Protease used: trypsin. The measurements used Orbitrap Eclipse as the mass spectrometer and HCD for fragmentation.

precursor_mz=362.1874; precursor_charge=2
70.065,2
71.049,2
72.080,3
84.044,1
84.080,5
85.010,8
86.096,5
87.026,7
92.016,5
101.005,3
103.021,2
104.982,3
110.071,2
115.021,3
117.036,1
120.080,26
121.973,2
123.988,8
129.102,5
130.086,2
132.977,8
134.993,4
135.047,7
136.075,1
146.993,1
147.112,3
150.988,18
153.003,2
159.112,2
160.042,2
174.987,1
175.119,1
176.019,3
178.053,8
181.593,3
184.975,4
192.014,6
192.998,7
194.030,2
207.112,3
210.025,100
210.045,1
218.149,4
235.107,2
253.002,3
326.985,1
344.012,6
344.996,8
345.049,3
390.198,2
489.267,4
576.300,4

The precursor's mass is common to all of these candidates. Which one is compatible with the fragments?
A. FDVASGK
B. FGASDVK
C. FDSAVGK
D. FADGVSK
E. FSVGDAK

E = FSVGDAK.

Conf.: 98%
Fragment matches:
- 147.112: y1+
- 218.149: y2+
- 390.198: y4+
- 489.267: y5+
- 576.300: y6+
- 235.107: b2+
- 129.102: y1-H2O+
- 130.086: y1-NH3+
- 207.112: a2+
- 72.080: imm V
- 84.080: imm K-NH3
- 120.080: imm F